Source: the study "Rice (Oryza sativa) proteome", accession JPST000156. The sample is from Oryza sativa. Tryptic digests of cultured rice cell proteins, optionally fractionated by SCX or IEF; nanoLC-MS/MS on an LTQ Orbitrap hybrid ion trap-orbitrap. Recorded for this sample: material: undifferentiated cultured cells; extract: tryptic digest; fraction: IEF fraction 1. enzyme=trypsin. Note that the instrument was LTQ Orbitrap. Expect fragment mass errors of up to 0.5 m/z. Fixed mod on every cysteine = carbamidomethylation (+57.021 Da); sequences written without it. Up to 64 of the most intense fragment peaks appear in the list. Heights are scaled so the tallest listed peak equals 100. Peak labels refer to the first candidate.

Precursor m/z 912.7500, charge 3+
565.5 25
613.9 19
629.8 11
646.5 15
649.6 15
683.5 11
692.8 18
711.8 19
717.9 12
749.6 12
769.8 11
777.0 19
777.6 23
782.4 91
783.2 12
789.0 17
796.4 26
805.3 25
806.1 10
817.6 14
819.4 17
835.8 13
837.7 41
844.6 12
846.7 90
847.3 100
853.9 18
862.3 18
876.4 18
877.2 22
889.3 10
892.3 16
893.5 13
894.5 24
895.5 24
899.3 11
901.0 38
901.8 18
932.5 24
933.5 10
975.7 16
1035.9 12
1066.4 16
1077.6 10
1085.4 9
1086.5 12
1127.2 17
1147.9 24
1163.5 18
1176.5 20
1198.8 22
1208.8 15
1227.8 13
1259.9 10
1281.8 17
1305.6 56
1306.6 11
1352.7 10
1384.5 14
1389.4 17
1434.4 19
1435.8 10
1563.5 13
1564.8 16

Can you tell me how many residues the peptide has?
A total of 25 residues.

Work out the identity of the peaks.
613.9 y11 2+, 649.6 y12 2+, 692.8 y13 2+, 805.3 y15 2+, 862.3 y16 2+, 899.3 b8, 1066.4 y10, 1086.5 b20 2+, 1147.9 y21 2+, 1198.8 y22 2+, 1281.8 b24 2+, 1352.7 b12, 1384.5 y13

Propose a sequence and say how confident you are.
LNLTSEQINNPQSACGNCGLGDAFR (confidence 0.99)

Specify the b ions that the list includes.
b8, b12, b20 and b24.

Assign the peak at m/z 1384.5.
The ion observed at m/z 1384.5 is y13. It represents the last 13 residues (SACGNCGLGDAFR), charge 1+.

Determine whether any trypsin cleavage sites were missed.
There are none.

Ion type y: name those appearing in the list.
y10, y11, y12, y13, y15, y16, y21 and y22.